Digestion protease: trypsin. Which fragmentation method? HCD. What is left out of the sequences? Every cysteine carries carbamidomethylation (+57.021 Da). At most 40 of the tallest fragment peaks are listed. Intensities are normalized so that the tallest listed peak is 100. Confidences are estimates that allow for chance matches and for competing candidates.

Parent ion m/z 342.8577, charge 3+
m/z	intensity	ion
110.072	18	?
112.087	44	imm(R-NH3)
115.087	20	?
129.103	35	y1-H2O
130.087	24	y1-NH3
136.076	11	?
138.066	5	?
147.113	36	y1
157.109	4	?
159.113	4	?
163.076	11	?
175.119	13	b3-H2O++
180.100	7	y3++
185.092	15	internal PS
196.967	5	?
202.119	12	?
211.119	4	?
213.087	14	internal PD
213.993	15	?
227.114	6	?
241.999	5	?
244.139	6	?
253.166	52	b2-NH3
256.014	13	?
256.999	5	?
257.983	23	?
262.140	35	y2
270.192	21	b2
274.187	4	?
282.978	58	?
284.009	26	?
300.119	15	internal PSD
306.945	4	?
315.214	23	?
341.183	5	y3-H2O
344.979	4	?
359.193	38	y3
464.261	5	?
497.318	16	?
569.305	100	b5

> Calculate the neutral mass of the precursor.
Using (m/z − 1.00728) × 3, the mass is 1025.551 Da.

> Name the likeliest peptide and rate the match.
LRPSDVPDK
Confidence in the match: very high
Other candidates: nothing close

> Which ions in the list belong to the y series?
y1, y2 and y3.

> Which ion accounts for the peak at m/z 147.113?
The peak at m/z 147.113 is y1: the last residue (K), charge 1+.

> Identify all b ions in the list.
b2 and b5.

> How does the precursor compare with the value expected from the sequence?
We calculate m/z 342.8575, so the error is +0.7 ppm.